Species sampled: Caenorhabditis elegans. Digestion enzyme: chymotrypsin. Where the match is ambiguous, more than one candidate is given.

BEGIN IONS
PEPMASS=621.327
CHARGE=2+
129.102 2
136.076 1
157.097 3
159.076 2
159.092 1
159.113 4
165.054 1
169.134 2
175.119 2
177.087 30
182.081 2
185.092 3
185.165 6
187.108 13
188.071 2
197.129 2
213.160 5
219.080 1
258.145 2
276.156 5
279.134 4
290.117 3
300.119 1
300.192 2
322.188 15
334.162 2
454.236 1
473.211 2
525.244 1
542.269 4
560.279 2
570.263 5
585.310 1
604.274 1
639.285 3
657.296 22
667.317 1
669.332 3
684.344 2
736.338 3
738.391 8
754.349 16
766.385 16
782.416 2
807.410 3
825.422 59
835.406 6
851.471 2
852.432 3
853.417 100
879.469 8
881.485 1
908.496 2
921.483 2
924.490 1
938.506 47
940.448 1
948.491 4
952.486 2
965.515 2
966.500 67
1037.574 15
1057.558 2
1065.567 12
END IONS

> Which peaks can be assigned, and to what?
157.097 [a2]; 159.076 [y2-H2O]; 159.113 [internal-VS-CO]; 169.134 [internal-PV-CO]; 177.087 [y2]; 185.092 [b2]; 185.165 [internal-VI-CO]; 187.108 [internal-VS]; 197.129 [internal-PV]; 213.160 [internal-VI]; 258.145 [y3-H2O]; 276.156 [y3]; 300.192 [internal-IVS]; 473.211 [internal-SNRD]; 525.244 [b5-NH3]; 542.269 [b5]; 570.263 [internal-PSNRD]; 639.285 [b6-H2O]; 657.296 [b6]; 667.317 [internal-PSNRDP]; 736.338 [b7-H2O]; 754.349 [b7]; 825.422 [a8]; 835.406 [b8-H2O]; 853.417 [b8]; 938.506 [a9]; 948.491 [b9-H2O]; 966.500 [b9]; 1037.574 [a10]; 1057.558 [y10]; 1065.567 [b10]

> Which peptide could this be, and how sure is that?
SPSNRDPVIVSA
Conf.: secure, 99%

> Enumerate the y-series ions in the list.
y2, y3 and y10.